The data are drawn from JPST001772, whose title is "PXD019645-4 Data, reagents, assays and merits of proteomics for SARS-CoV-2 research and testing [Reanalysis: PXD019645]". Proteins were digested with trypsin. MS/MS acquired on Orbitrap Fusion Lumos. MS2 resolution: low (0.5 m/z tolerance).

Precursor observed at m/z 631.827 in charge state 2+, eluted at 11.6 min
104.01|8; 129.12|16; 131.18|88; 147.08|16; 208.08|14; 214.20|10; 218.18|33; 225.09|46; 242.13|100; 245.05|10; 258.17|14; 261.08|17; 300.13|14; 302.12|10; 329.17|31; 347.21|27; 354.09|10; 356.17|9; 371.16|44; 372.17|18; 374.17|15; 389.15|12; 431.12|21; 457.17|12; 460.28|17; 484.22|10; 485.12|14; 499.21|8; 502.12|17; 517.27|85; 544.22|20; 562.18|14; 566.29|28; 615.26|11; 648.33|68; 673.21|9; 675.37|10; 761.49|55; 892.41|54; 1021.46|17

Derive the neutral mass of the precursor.
The m/z less the proton mass (1.00728), all multiplied by 2, is 1261.639 Da.

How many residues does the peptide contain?
A total of 11 residues.

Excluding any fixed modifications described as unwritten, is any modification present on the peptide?
None.

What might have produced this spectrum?
LQEMLMGLEAK
How sure: confident

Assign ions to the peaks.
242.13  b2
517.27  y5
648.33  y6
761.49  y7
892.41  y8
225.09  b2-NH3
371.16  b3
218.18  y2
329.17  y3-H2O
566.29  y10-H2O^2+
347.21  y3
1021.46  y9
502.12  b4
460.28  y4
147.08  y1
129.12  y1-H2O
485.12  b4-NH3
615.26  b5
214.20  a2
354.09  b3-NH3
484.22  b4-H2O
499.21  y5-H2O
104.01  immonium M